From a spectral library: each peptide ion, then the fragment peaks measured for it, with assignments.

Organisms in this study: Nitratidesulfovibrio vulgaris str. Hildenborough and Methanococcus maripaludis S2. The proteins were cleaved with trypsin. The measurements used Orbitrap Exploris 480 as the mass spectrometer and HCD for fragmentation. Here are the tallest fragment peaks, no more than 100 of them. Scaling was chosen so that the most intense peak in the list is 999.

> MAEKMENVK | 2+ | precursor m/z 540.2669
```
[101.071, 30]
[101.107, 44] [immonium K]
[102.055, 111] [immonium E]
[104.053, 527] [immonium M]
[129.102, 999] [y(1)-H2O]
[130.068, 115]
[130.086, 296] [y(1)-NH3]
[131.081, 31]
[147.113, 587] [y(1)]
[157.134, 45]
[159.076, 40]
[173.092, 42] [internal-AE-CO]
[175.090, 535] [a(2)]
[185.165, 82]
[200.140, 61]
[201.088, 87] [internal-AE]
[203.085, 415] [b(2)]
[213.161, 53]
[216.133, 34]
[240.134, 186] [internal-EK-H2O]
[246.182, 73] [y(2)]
[258.145, 122] [internal-EK]
[272.159, 40]
[276.156, 72]
[332.128, 166] [b(3)]
[347.193, 49]
[360.225, 132] [y(3)]
[366.195, 44] [y(6)-NH3++]
[374.705, 138] [y(6)++]
[375.132, 62] [internal-MEN]
[403.706, 50]
[409.160, 30]
[430.221, 276] [y(7)-H2O++]
[434.256, 75]
[439.228, 177] [y(7)++]
[446.201, 33]
[453.211, 37]
[460.222, 60] [b(4)]
[471.251, 35]
[474.198, 57]
[474.746, 534] [y(8)++]
[478.234, 76]
[489.269, 172] [y(4)]
[489.728, 33]
[490.794, 41]
[498.754, 34]
[522.743, 43]
[529.235, 32]
[529.579, 36]
[531.260, 98] [precursor-H2O++]
[531.754, 102] [precursor-NH3++]
[534.932, 53]
[535.260, 196]
[546.754, 91]
[572.288, 57]
[573.257, 44] [b(5)-H2O]
[585.268, 34]
[589.258, 35]
[591.268, 89] [b(5)]
[602.285, 104]
[607.276, 70]
[611.276, 115]
[620.308, 619] [y(5)]
[632.265, 41]
[659.310, 35]
[667.820, 182]
[678.313, 175]
[686.301, 33]
[703.334, 272]
[713.323, 33]
[720.305, 75] [b(6)]
[731.350, 75]
[737.849, 100]
[746.852, 566]
[748.404, 520] [y(6)]
[751.852, 51]
[768.442, 95]
[798.353, 34]
[802.381, 65]
[806.404, 72]
[815.394, 76]
[817.322, 60] [b(7)-NH3]
[832.422, 47]
[834.339, 204]
[859.436, 102] [y(7)-H2O]
[860.429, 51]
[867.508, 117]
[868.492, 33]
[877.447, 623] [y(7)]
[905.412, 33]
[916.383, 37]
[921.420, 33]
[931.460, 48] [y(8)-NH3]
[933.418, 109] [b(8)]
[948.485, 516] [y(8)]
[951.433, 34]
[978.453, 81]
[1015.466, 31]
[1075.459, 45]
[1092.502, 123]
```
Confidence in the match: very high

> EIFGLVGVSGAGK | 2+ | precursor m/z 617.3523
```
[102.055, 113] [a(1)]
[104.053, 92]
[110.072, 54]
[120.081, 575] [immonium F]
[120.092, 29]
[129.066, 52] [internal-GA]
[129.103, 247] [y(1)-H2O]
[130.087, 29] [y(1)-NH3]
[136.076, 122]
[143.118, 32]
[147.114, 46] [y(1)]
[157.098, 28] [internal-VG]
[159.093, 31]
[175.120, 45]
[185.165, 79] [internal-LV-CO]
[186.125, 30] [y(2)-H2O]
[197.129, 120]
[201.088, 40]
[201.125, 44]
[203.123, 39]
[204.136, 97] [y(2)]
[205.098, 97] [internal-FG]
[213.161, 39] [internal-LV]
[215.140, 919] [a(2)]
[225.126, 57] [b(2)-H2O]
[233.167, 40]
[243.134, 291] [b(2)]
[275.173, 60] [y(3)]
[275.208, 28]
[276.170, 30]
[279.656, 29]
[318.183, 145] [internal-IFG]
[330.168, 29]
[332.195, 136] [y(4)]
[344.121, 35]
[344.197, 64]
[346.177, 33]
[372.192, 280] [b(3)-H2O]
[389.255, 52]
[401.214, 64] [y(5)-H2O]
[419.227, 388] [y(5)]
[429.214, 359] [b(4)-H2O]
[437.725, 40]
[446.732, 28]
[447.225, 125] [b(4)]
[448.221, 32]
[451.231, 37]
[485.344, 40]
[502.262, 185]
[509.317, 164]
[511.259, 51]
[514.305, 45]
[518.298, 114] [y(6)]
[532.316, 52]
[541.286, 30]
[542.300, 79] [b(5)-H2O]
[548.276, 46]
[558.302, 229]
[566.293, 196]
[575.317, 999] [y(7)]
[575.436, 29]
[589.306, 47]
[595.339, 42]
[599.288, 45]
[656.378, 31] [y(8)-H2O]
[671.387, 60]
[674.386, 751] [y(8)]
[694.378, 114]
[705.341, 28]
[710.402, 44]
[718.323, 39]
[759.934, 45]
[774.434, 58]
[775.408, 33]
[787.472, 132] [y(9)]
[791.455, 30]
[793.434, 48]
[796.945, 31]
[803.410, 38]
[821.422, 48]
[825.465, 48]
[844.493, 556] [y(10)]
[859.454, 51]
[860.465, 54]
[860.996, 30]
[861.484, 32]
[874.447, 47]
[891.458, 29]
[892.454, 89]
[901.464, 52]
[922.436, 51]
[973.542, 34]
[984.615, 35]
[991.562, 660] [y(11)]
[1003.493, 65]
[1021.498, 345]
[1047.548, 30]
[1102.554, 32]
[1120.557, 87]
[1121.580, 33]
```
Confidence in the match: very high

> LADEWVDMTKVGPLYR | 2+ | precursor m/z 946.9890
```
[105.224, 60]
[105.269, 41]
[105.280, 93]
[105.335, 35]
[110.072, 41]
[120.081, 58]
[129.102, 169]
[131.062, 24]
[131.074, 28]
[136.076, 59] [immonium Y]
[142.082, 23]
[147.113, 25]
[157.134, 73] [a(2)]
[159.092, 134] [immonium W]
[175.119, 167] [y(1)]
[185.129, 105] [b(2)]
[215.141, 26]
[217.082, 23] [internal-DE-CO]
[245.077, 129] [internal-DE]
[300.156, 231] [b(3)]
[316.118, 107]
[338.184, 54] [y(2)]
[397.188, 39] [internal-EWV-H2O]
[401.204, 132] [a(4)]
[411.194, 39] [b(4)-H2O]
[415.198, 35] [internal-EWV]
[429.199, 355] [b(4)]
[431.155, 141] [internal-DEW]
[474.198, 36]
[502.194, 104] [internal-ADEW]
[528.273, 25]
[530.222, 64]
[532.804, 29] [y(9)++]
[544.240, 35]
[548.320, 160] [y(4)]
[569.277, 26]
[570.253, 56]
[571.267, 26]
[575.280, 24]
[587.284, 283] [a(5)]
[588.130, 25]
[589.132, 28]
[590.319, 60] [y(10)++]
[590.818, 63] [y(10)++ isotope]
[597.268, 47] [b(5)-H2O]
[601.263, 74]
[605.342, 822] [y(5)]
[615.278, 291] [b(5)]
[639.849, 95] [y(11)++]
[643.299, 23]
[645.261, 37]
[669.335, 36]
[686.359, 52]
[702.216, 29]
[704.412, 461] [y(6)]
[714.347, 156] [b(6)]
[716.299, 29]
[732.888, 228] [y(12)++]
[733.390, 255] [y(12)++ isotope]
[788.407, 60] [y(13)-H2O++]
[797.414, 134] [y(13)++]
[797.911, 209] [y(13)++ isotope]
[829.376, 149] [b(7)]
[832.510, 323] [y(7)]
[846.430, 37]
[854.924, 194] [y(14)++]
[855.426, 256] [y(14)++ isotope]
[860.427, 28]
[874.461, 31]
[890.447, 118] [y(15)++]
[912.447, 26]
[925.477, 23]
[929.473, 35]
[929.961, 24]
[933.557, 437] [y(8)]
[935.547, 40]
[937.979, 107] [precursor-H2O++]
[938.480, 189] [precursor-NH3++]
[941.494, 24]
[960.423, 44] [b(8)]
[1054.583, 48]
[1054.923, 34]
[1061.478, 41] [b(9)]
[1062.480, 41] [b(9) isotope]
[1064.596, 423] [y(9)]
[1104.546, 24]
[1161.592, 32]
[1162.604, 66] [y(10)-NH3]
[1179.622, 999] [y(10)]
[1190.570, 23]
[1260.657, 37]
[1261.668, 44] [y(11)-NH3]
[1270.625, 36] [b(11)-H2O]
[1278.689, 627] [y(11)]
[1288.637, 145] [b(11)]
[1310.615, 63]
[1345.655, 33] [b(12)]
[1464.773, 210] [y(12)]
[1594.846, 29]
[1708.840, 26] [y(14)]
```
Confidence in the match: very high

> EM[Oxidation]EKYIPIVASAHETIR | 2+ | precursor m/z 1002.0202
```
[111.340, 12]
[111.384, 10]
[111.395, 31]
[129.103, 73]
[132.621, 12]
[132.636, 31]
[132.747, 18]
[175.120, 26] [y(1)]
[196.061, 10]
[213.087, 13] [b(2)-CH4SO]
[240.135, 68] [internal-EK-H2O]
[258.146, 40] [internal-EK]
[259.076, 47] [b(2)-H2O]
[277.087, 37] [b(2)]
[324.121, 13]
[388.119, 30] [b(3)-H2O]
[389.252, 26] [y(3)]
[405.252, 14] [internal-KYI]
[406.130, 36] [b(3)]
[421.210, 11] [internal-EKY]
[452.215, 15]
[470.226, 20] [b(4)-CH4SO]
[516.213, 35] [b(4)-H2O]
[518.297, 10] [y(4)]
[534.211, 35]
[534.299, 17]
[605.298, 10]
[615.279, 64]
[633.290, 57] [b(5)-CH4SO]
[651.284, 14]
[655.357, 21] [y(5)]
[661.264, 13]
[669.295, 29] [a(5)]
[679.278, 108] [b(5)-H2O]
[697.290, 134] [b(5)]
[700.370, 13]
[718.380, 18]
[726.388, 14] [y(6)]
[728.365, 41]
[729.358, 16]
[746.375, 117] [b(6)-CH4SO]
[764.369, 32]
[782.380, 51] [a(6)]
[792.364, 104] [b(6)-H2O]
[799.468, 20] [y(14)++]
[799.960, 26]
[810.373, 208] [b(6)]
[812.363, 14]
[813.425, 40] [y(7)]
[863.986, 11] [y(15)++]
[864.477, 12]
[884.462, 82] [y(8)]
[938.006, 13]
[961.018, 39]
[961.518, 56]
[970.021, 127] [precursor-CH4SO++]
[983.534, 61] [y(9)]
[984.514, 53]
[993.021, 93] [precursor-H2O++]
[993.518, 143] [precursor-NH3++]
[994.486, 13]
[1020.525, 12]
[1096.617, 27] [y(10)]
[1119.573, 12] [b(9)]
[1175.657, 10] [y(11)-H2O]
[1176.648, 29] [y(11)-NH3]
[1193.670, 999] [y(11)]
[1306.753, 162] [y(12)]
[1469.820, 116] [y(13)]
```
Confidence in the match: very high

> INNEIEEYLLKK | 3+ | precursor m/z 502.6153
```
[102.055, 374] [immonium E]
[104.053, 243]
[120.081, 260]
[129.103, 572] [y(1)-H2O]
[130.051, 53]
[130.086, 117] [y(1)-NH3]
[136.076, 379] [immonium Y]
[141.103, 47]
[147.113, 309] [y(1)]
[157.134, 396]
[175.120, 47]
[183.112, 191]
[184.073, 124]
[185.129, 162]
[197.129, 87]
[199.182, 47]
[200.140, 58] [a(2)]
[211.109, 171] [b(2)-NH3]
[212.068, 172]
[215.139, 101] [internal-EI-CO]
[216.100, 125] [internal-NE-CO]
[226.083, 115] [internal-NE-H2O]
[226.156, 50]
[228.135, 308] [b(2)]
[229.094, 383] [internal-NN]
[242.188, 149] [internal-LK]
[243.135, 111] [internal-EI]
[244.094, 341] [internal-NE]
[244.167, 314]
[257.198, 67] [y(2)-H2O]
[259.093, 52] [internal-EE]
[275.208, 313] [y(2)]
[277.155, 51] [internal-YL]
[299.064, 87]
[325.150, 58] [b(3)-NH3]
[332.724, 98] [y(5)++]
[341.109, 256]
[342.179, 83] [b(3)]
[357.178, 105] [internal-NEI]
[358.136, 537] [internal-NNE]
[388.241, 81] [y(6)-H2O++]
[388.294, 301] [y(3)]
[404.147, 65] [internal-EEY-H2O]
[408.192, 92]
[409.172, 88]
[422.158, 72] [internal-EEY]
[426.202, 141]
[437.166, 89]
[437.269, 58]
[443.226, 87] [a(4)]
[452.765, 124] [y(7)-H2O++]
[454.196, 132] [b(4)-NH3]
[454.301, 90]
[461.766, 58] [y(7)++]
[471.221, 362] [b(4)]
[488.296, 53]
[491.265, 70]
[518.312, 156] [y(8)++]
[535.242, 120] [internal-IEEY]
[538.298, 182]
[573.826, 161] [y(9)-H2O++]
[582.826, 90] [y(9)++]
[584.307, 77] [b(5)]
[594.852, 328]
[595.373, 523]
[621.845, 61]
[622.347, 105]
[622.831, 86]
[631.337, 90] [y(10)-NH3++]
[631.821, 66]
[639.853, 406] [y(10)++]
[640.346, 190]
[644.850, 76]
[645.343, 98]
[648.326, 86]
[651.385, 71]
[660.894, 105]
[664.441, 338] [y(5)]
[665.435, 133]
[679.361, 71]
[679.861, 289]
[680.384, 96]
[680.876, 70]
[687.867, 57] [y(11)-H2O++]
[688.362, 473] [y(11)-NH3++]
[688.856, 276]
[696.873, 683] [y(11)++]
[702.865, 66]
[735.441, 56]
[793.481, 526] [y(6)]
[867.531, 73]
[904.518, 180] [y(7)-H2O]
[922.525, 999] [y(7)]
[945.581, 88]
[1035.608, 661] [y(8)]
[1091.691, 75]
[1092.698, 76]
[1146.639, 56] [y(9)-H2O]
[1164.659, 203] [y(9)]
[1523.084, 48]
```
Confidence in the match: very high